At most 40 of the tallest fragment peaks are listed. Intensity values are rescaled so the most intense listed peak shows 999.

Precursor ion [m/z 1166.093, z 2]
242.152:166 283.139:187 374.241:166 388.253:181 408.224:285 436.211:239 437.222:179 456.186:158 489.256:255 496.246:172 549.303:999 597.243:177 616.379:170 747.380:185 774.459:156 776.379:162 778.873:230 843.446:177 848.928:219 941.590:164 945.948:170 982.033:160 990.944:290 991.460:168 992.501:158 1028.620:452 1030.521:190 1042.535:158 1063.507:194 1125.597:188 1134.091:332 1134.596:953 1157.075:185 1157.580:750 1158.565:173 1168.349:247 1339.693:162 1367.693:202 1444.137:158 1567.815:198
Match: (-17.03)-QPNIISQLDPVNEHM(+15.99)LNTIR (90%)
Mods: cyclisation to pyroglutamate on the N-terminus and oxidation on M15
Formula: C100H163N29O33S
Matched intensity: 38%
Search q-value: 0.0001
Taxon: Mus musculus
Precursor neutral mass: 2330.171 Da
Ions assigned:
242.152 166 ?
283.139 187 ?
374.241 166 ?
388.253 181 ?
408.224 285 a4
436.211 239 b4
437.222 179 ?
456.186 158 ?
489.256 255 ?
496.246 172 ?
549.303 999 b5
597.243 177 ?
616.379 170 y5
747.380 185 b7-NH3
774.459 156 ?
776.379 162 b14-NH3++
778.873 230 ?
843.446 177 ?
848.928 219 ?
941.590 164 ?
945.948 170 ?
982.033 160 ?
990.944 290 ?
991.460 168 ?
992.501 158 b9
1028.620 452 ?
1030.521 190 ?
1042.535 158 ?
1063.507 194 ?
1125.597 188 ?
1134.091 332 precursor-CH4SO++
1134.596 953 ?
1157.075 185 precursor-H2O++
1157.580 750 precursor-NH3++
1158.565 173 ?
1168.349 247 ?
1339.693 162 y11
1367.693 202 ?
1444.137 158 ?
1567.815 198 y13

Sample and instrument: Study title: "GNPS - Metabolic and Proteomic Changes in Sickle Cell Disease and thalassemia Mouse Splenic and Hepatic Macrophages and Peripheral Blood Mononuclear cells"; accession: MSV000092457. In terms of species, the sample is from Mus musculus. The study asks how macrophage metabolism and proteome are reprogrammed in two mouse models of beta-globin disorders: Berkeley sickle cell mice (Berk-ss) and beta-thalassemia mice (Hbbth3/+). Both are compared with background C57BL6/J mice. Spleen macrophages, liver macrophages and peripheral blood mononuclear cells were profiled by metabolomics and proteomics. Sample details: material: spleen macrophages; health: beta-thalassemia; genotype: Hbbth3/+ (heterozygous beta1/beta2 globin deletion). The protease here was trypsin. Tandem mass spectra were obtained on timsTOF Pro 2.